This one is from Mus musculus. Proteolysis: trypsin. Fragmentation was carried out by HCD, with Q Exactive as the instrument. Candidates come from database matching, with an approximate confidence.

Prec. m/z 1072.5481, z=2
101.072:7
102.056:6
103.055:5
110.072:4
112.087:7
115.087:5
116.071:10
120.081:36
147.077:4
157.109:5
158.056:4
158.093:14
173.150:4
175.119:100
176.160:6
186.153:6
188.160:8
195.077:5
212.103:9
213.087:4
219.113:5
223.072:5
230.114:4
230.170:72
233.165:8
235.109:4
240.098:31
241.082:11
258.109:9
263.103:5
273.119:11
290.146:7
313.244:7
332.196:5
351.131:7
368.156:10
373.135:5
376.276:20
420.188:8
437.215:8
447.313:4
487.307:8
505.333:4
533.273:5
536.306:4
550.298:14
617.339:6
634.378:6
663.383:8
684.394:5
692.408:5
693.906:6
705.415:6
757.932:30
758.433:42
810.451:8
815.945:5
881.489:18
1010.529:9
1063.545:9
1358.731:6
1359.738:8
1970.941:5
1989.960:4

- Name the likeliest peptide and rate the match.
  EQQEDFK[+229.1629]EAFLLFDR (almost certain, 99%)

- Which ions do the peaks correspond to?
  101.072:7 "Imm-Q"
102.056:6 "a1+"
103.055:5 "none"
110.072:4 "none"
112.087:7 "Imm-R-NH3"
115.087:5 "none"
116.071:10 "none"
120.081:36 "Imm-F"
147.077:4 "none"
157.109:5 "y1-H2O+"
158.056:4 "none"
158.093:14 "y1-NH3+"
173.150:4 "none"
175.119:100 "y1+"
176.160:6 "none"
186.153:6 "none"
188.160:8 "none"
195.077:5 "none"
212.103:9 "none"
213.087:4 "none"
219.113:5 "AF internal"
223.072:5 "none"
230.114:4 "a2+"
230.170:72 "intact tag"
233.165:8 "none"
235.109:4 "DF-CO internal"
240.098:31 "b2-H2O+"
241.082:11 "b2-NH3+"
258.109:9 "b2+"
263.103:5 "DF internal"
273.119:11 "y2-NH3+"
290.146:7 "y2+"
313.244:7 "none"
332.196:5 "AFL internal"
351.131:7 "none"
368.156:10 "b3-H2O+"
373.135:5 "QED internal"
376.276:20 "none"
420.188:8 "y3-NH3+"
437.215:8 "y3+"
447.313:4 "none"
487.307:8 "K[+229.1629]E internal"
505.333:4 "FK[+229.1629] internal"
533.273:5 "y4-NH3+"
536.306:4 "none"
550.298:14 "y4+"
617.339:6 "none"
634.378:6 "FK[+229.1629]E internal"
663.383:8 "y5+"
684.394:5 "y9++"
692.408:5 "none"
693.906:6 "none"
705.415:6 "FK[+229.1629]EA internal"
757.932:30 "y10++"
758.433:42 "y10++ 13C"
810.451:8 "y6+"
815.945:5 "none"
881.489:18 "y7+"
1010.529:9 "y8+"
1063.545:9 "p-H2O++"
1358.731:6 "none"
1359.738:8 "none"
1970.941:5 "none"
1989.960:4 "none"